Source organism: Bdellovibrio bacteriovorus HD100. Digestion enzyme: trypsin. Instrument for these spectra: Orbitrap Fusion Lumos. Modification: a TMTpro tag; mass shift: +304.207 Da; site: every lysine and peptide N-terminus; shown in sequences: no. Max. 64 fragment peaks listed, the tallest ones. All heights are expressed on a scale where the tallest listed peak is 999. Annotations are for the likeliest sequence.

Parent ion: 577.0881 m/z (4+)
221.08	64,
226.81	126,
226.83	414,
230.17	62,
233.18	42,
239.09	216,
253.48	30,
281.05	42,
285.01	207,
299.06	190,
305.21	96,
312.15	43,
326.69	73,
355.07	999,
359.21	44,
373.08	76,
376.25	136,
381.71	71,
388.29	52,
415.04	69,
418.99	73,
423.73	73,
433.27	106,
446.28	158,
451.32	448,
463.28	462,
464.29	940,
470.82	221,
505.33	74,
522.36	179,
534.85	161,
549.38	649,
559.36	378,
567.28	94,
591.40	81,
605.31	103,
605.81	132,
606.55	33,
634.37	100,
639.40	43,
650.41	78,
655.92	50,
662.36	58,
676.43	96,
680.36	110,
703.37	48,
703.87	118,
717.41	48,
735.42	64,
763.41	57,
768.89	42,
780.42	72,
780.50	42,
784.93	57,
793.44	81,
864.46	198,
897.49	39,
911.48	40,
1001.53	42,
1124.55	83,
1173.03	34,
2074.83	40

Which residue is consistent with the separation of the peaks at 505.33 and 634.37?
Gap: 129.04 | Match: glutamate (E) | Residue mass: 129.04

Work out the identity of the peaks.
m/z 451.32: y1 +K
m/z 470.82: y3++ +GK
m/z 534.85: y4++ +Q
m/z 591.40: y5++ +L
m/z 655.92: y6++ +E
m/z 505.33: b2 +SI
m/z 634.37: b3 +E
m/z 735.42: b4 +T
m/z 864.46: b5 +E
m/z 1124.55: b7 +ME
m/z 717.41: b4-H2O
m/z 305.21: intact tag

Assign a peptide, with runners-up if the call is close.
1. SIETEMELQGKK, 99%

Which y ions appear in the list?
y1, y3, y4, y5 and y6.

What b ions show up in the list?
b2, b3, b4, b5 and b7.